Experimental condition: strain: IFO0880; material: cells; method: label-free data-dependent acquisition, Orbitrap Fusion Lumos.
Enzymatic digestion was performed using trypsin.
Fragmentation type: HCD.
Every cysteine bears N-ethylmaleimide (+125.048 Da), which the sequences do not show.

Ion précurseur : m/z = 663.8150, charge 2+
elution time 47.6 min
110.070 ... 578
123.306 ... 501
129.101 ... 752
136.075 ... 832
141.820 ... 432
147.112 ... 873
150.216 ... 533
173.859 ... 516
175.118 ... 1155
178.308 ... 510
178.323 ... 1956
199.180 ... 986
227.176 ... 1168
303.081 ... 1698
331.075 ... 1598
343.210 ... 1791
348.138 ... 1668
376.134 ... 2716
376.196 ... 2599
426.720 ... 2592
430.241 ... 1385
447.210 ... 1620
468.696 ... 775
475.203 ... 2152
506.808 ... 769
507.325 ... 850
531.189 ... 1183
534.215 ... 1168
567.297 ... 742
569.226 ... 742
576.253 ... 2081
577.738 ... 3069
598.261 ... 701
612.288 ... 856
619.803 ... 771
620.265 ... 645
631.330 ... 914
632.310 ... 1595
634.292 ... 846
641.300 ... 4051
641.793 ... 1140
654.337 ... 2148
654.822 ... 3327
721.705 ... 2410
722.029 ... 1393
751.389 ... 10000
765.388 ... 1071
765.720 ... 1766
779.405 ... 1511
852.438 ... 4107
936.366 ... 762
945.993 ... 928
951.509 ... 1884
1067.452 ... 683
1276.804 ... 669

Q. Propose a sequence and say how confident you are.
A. CFVTPSHSPAR
Est. probability: 99%
Competing matches: -

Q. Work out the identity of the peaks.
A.
imm. H 110.070
y1 175.118
y3 343.210
a2 348.138
b2 376.134
y7^2 376.196
y8^2 426.720
y4 430.241
a3 447.210
b3 475.203
y5 567.297
b4 576.253
y6 654.337
p-18^2 654.822
y7 751.389
y8 852.438
y9 951.509